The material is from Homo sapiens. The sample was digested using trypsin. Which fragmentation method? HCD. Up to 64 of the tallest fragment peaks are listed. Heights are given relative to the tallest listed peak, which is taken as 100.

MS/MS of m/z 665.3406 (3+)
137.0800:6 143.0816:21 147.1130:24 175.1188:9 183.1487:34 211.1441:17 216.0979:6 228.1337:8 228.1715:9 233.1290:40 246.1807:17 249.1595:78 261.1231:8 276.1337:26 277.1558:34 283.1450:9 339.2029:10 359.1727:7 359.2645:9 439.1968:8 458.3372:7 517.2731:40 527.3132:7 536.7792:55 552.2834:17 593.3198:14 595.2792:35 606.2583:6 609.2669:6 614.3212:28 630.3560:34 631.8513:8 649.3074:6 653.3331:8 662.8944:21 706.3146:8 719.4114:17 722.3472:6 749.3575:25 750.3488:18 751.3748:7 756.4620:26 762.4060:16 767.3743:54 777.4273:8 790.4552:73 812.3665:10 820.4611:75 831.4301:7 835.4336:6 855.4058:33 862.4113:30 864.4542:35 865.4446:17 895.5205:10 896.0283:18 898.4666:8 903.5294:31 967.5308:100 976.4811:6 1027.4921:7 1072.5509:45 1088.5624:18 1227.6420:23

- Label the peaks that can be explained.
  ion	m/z
y1	147.1130
y2	246.1807
y3	359.2645
y4	458.3372
y6	719.4114
y7	820.4611
y8	967.5308
y10	1227.6420
y10++	614.3212
b2	277.1558
b4	552.2834
b5	653.3331
b6	767.3743
b8	1027.4921
y2-H2O	228.1715
y7-CH4SO	756.4620
y8-CH4SO	903.5294
b6-H2O	749.3575
b6-NH3	750.3488
a2	249.1595
internal YFQ	439.1968

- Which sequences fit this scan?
  LYFQTNPYFTNM[Oxidation]VIVK (prob. 0.99)

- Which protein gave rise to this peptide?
  Testis-specific Y-encoded-like protein 2 (TSPYL2, Q9H2G4), residues 310 to 325.

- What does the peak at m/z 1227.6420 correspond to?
  The m/z 1227.6420 peak is y10, meaning the last 10 residues (PYFTNMVIVK), charge 1+.

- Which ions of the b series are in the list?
  b2, b4, b5, b6 and b8.

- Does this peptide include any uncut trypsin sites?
  No, none.